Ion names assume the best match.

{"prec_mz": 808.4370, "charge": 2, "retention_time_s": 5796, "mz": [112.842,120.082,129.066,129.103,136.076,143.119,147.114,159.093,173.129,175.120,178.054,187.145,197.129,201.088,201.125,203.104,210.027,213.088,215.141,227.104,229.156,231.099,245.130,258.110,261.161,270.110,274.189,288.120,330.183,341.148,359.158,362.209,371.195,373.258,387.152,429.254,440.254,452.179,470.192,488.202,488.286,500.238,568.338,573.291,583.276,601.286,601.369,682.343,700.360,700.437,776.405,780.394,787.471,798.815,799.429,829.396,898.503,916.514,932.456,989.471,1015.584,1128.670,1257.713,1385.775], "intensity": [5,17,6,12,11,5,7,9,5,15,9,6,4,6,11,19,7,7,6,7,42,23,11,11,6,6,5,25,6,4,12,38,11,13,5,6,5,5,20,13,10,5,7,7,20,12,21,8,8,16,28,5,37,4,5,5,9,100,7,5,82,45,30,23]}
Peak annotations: 129.066 is internal GA | 175.120 is y1 | 201.088 is internal AE | 203.104 is a2 | 213.088 is b2-H2O | 231.099 is b2 | 258.110 is internal EGA | 270.110 is b3-H2O | 274.189 is y2 | 288.120 is b3 | 341.148 is b4-H2O | 359.158 is b4 | 371.195 is internal GAEL | 373.258 is y3 | 387.152 is internal EGAE | 470.192 is b5-H2O | 488.202 is b5 | 488.286 is y4 | 573.291 is a6 | 583.276 is b6-H2O | 601.286 is b6 | 601.369 is y5 | 682.343 is b7-H2O | 700.360 is b7 | 700.437 is y6 | 787.471 is y7 | 799.429 is precursor-H2O++ | 829.396 is b8 | 898.503 is y8-H2O | 916.514 is y8 | 1015.584 is y9 | 1128.670 is y10 | 1257.713 is y11 | 1385.775 is y13
Proposed peptide: TEGAELVESVIDVVR
P(correct): 0.99
Modified residues: none
Molecular formula: C69H118N18O26
Calculated monoisotopic mass: 1614.8465 Da
Intensity explained: 68%
Backbone bonds with an ion: 13 of 14
Measured neutral mass: 1614.859 Da
Residues the ladder does not order: T1-E2

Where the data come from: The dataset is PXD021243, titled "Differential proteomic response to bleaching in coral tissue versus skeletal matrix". The sample: organism: Montipora capitata; material: skeletal matrix; treatment: non-bleached. Cleavage enzyme: trypsin. Spectra were acquired by HCD fragmentation; the instrument was Q Exactive.